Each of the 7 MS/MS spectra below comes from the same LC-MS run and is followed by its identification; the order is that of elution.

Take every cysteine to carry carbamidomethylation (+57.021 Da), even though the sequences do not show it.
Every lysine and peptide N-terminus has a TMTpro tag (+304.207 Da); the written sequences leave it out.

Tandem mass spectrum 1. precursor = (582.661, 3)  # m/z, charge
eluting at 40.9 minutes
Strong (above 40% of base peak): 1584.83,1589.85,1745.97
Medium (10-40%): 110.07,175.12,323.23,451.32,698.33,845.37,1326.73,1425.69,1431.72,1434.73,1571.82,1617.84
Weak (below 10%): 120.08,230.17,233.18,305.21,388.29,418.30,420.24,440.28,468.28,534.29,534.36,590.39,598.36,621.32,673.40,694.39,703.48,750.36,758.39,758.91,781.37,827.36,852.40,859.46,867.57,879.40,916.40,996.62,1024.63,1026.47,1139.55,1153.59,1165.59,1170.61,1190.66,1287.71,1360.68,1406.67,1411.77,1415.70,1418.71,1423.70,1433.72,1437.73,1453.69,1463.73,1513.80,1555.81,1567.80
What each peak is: 175.12 is y1 +R | 867.57 is y4 +FLK | 996.62 is y5 +E | 1326.73 is y8 +NSE | 420.24 is b1 +D | 534.29 is b2 +N | 621.32 is b3 +S | 750.36 is b4 +E | 879.40 is b5 +E | 1026.47 is b6 +F | 1139.55 is b7 +L | 590.39 is y2-NH3 | 703.48 is y3-NH3 | 1745.97 is p | 120.08 is imm. F | 305.21 is intact tag
Top hit: DNSEEFLKR
Estimated probability: 90%
Modified residues: only the fixed ones
Precursor neutral mass: 1744.961 Da
Order not shown by the fragments: none

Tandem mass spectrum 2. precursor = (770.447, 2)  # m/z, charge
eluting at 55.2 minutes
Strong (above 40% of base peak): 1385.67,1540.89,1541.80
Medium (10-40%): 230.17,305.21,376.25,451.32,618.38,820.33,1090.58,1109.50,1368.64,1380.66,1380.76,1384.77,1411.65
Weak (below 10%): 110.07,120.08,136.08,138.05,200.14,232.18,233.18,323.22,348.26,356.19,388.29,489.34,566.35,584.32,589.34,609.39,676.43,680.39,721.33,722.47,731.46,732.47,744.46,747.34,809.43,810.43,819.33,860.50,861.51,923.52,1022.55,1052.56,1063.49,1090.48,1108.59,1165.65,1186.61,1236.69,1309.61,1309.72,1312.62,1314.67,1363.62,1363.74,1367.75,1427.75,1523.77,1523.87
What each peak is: 451.32 is y1 +K | 566.35 is y2 +D | 680.39 is y3 +N | 809.43 is y4 +E | 376.25 is b1 +A | 489.34 is b2 +L | 618.38 is b3 +E | 731.46 is b4 +L | 860.50 is b5 +E | 348.26 is a1 | 305.21 is intact tag
Top hit: ALELENDK
Estimated probability: 90%
Modified residues: only the fixed ones
Precursor neutral mass: 1538.879 Da
Order not shown by the fragments: none

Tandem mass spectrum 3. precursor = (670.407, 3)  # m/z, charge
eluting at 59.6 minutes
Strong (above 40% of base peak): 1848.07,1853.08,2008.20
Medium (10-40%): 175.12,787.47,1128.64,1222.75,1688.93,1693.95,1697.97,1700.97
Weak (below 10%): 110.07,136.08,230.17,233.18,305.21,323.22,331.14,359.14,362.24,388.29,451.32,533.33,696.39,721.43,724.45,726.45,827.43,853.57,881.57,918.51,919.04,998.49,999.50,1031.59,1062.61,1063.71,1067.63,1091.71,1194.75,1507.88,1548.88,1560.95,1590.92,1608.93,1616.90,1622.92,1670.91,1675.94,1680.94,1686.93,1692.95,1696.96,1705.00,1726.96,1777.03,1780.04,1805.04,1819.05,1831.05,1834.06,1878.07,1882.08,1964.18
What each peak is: 175.12 is y1 +R | 787.47 is y7 | 918.51 is y8 +M | 1031.59 is y9 +L | 1128.64 is y10 +P | 1560.95 is y11 +K | 362.24 is b1 +G | 881.57 is b3 +SK | 1091.71 is b5 +PL | 1222.75 is b6 +M | 1507.88 is b9 +PTS | 1608.93 is b10 +T | 1590.92 is b10-H2O | 1705.00 is b11-NH3 | 853.57 is a3 | 1063.71 is a5 | 1194.75 is a6 | 305.21 is intact tag
Top hit: GSKPLMPTSTILR
Estimated probability: 99%
Modified residues: only the fixed ones
Precursor neutral mass: 2008.199 Da
Order not shown by the fragments: P7-S9

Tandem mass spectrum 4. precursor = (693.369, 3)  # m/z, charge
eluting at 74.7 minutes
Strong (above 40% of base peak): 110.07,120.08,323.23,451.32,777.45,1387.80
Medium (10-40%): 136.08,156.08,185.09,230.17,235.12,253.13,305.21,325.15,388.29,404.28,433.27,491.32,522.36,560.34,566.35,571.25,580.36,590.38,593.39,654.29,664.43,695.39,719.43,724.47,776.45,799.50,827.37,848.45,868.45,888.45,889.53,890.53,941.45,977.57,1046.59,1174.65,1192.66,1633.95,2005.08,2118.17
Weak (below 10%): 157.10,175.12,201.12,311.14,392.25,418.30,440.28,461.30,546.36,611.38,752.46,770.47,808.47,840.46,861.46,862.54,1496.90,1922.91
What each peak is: 392.25 is b1 +S | 491.32 is b2 +V | 590.38 is b3 +V | 719.43 is b4 +E | 776.45 is b5 +G | 889.53 is b6 +I | 305.21 is intact tag
Top hit: SVVEGISSQPGSSPSGTVV
Estimated probability: 90%
Modified residues: only the fixed ones
Precursor neutral mass: 2077.085 Da
Order not shown by the fragments: S7-V19

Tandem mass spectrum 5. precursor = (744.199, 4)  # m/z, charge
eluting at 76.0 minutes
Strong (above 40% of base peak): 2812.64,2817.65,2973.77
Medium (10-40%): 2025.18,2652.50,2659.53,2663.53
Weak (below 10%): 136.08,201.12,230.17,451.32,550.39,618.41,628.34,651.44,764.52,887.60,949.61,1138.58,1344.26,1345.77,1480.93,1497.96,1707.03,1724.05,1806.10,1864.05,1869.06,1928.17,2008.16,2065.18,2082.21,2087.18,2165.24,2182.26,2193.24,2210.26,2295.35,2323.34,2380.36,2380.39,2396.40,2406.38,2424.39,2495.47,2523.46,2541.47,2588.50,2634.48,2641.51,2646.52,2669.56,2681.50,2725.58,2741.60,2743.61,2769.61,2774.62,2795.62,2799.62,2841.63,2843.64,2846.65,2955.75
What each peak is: 451.32 is y1 +K | 550.39 is y2 +V | 651.44 is y3 +T | 764.52 is y4 +I | 949.61 is y6 +GQ | 2087.18 is y16 | 618.41 is b3 +TIV | 887.60 is b5 +IR | 1497.96 is b10 | 1724.05 is b12 +PE | 2025.18 is b15 +VSD | 2082.21 is b16 +G | 2210.26 is b17 +Q | 2323.34 is b18 +I | 2424.39 is b19 +T | 2523.46 is b20 +V | 1480.93 is b10-NH3 | 1707.03 is b12-NH3 | 1806.10 is b13-NH3 | 2008.16 is b15-NH3 | 2065.18 is b16-NH3 | 2193.24 is b17-NH3 | 2406.38 is b19-H2O | 2182.26 is a17 | 2295.35 is a18 | 2396.40 is a19 | 2495.47 is a20 | 2973.77 is p
Top hit: TIVIRPPFLRPEVSDGQITVK
Estimated probability: 99%
Modified residues: only the fixed ones
Precursor neutral mass: 2972.767 Da
Order not shown by the fragments: T1-V3, I4-R5, P6-R10, P11-E12, V13-D15

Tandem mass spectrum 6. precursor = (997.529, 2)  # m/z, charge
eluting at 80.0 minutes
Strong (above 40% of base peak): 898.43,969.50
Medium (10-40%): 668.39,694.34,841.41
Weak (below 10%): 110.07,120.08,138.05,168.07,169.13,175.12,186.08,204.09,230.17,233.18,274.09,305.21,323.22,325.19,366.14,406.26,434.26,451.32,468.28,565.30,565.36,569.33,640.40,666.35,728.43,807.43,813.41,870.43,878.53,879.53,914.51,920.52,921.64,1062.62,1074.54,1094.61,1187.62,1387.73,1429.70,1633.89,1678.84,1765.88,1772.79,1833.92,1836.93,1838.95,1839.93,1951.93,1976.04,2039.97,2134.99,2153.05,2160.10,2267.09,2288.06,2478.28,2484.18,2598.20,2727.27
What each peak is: 451.32 is y1 +K | 565.36 is y2 +N | 728.43 is y3 +Y | 914.51 is y4 +W | 1074.54 is y5 +C | 1187.62 is y6 +I | 1387.73 is y8 +SL | 807.43 is b5 | 920.52 is b6 +I | 1429.70 is b9 +CWY | 305.21 is intact tag
Top hit: GNMSLICWYNK
Estimated probability: 90%
Modified residues: only the fixed ones
Precursor neutral mass: 1993.043 Da
Order not shown by the fragments: G1-M3, S4-L5
Likely also present: YTVPLPSPVQDSENLSGESGSFYEGTDDKVR (4+), giving 175.12 is y1 | 569.33 is b2 | 668.39 is b3 | 878.53 is b5 | 1062.62 is b7 | 1094.61 is y7

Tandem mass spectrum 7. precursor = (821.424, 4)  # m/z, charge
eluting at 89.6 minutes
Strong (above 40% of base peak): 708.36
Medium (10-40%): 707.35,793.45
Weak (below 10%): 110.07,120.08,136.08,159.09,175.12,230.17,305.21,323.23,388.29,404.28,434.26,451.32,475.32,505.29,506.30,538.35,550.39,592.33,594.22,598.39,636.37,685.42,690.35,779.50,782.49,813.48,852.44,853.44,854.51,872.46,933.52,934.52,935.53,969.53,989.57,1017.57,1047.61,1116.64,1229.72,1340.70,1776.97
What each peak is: 175.12 is y1 +R | 872.46 is y7 | 1340.70 is y12 | 404.28 is b1 +V | 475.32 is b2 +A | 854.51 is b6 | 969.53 is b7 +D | 120.08 is imm. F | 305.21 is intact tag
Top hit: VAPPNADLEQGFQDGVPNASVIMQVPER
Estimated probability: 90%
Modified residues: only the fixed ones
Precursor neutral mass: 3281.667 Da
Order not shown by the fragments: P3-A6, L8-V16, P17-V21, I22-E27

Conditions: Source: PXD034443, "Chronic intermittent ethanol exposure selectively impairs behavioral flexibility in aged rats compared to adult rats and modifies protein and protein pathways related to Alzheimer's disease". Organism of origin: Rattus norvegicus. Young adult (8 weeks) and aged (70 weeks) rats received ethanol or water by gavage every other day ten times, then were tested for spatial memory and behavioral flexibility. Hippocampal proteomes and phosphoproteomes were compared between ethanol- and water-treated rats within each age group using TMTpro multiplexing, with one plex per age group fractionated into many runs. The sample: material: hippocampus; time: young adult (8 weeks old at start); tmt mix: ethanol gavage and water gavage rats; fraction: 20. Proteolytic enzyme: trypsin. Note that the instrument was Q Exactive HF.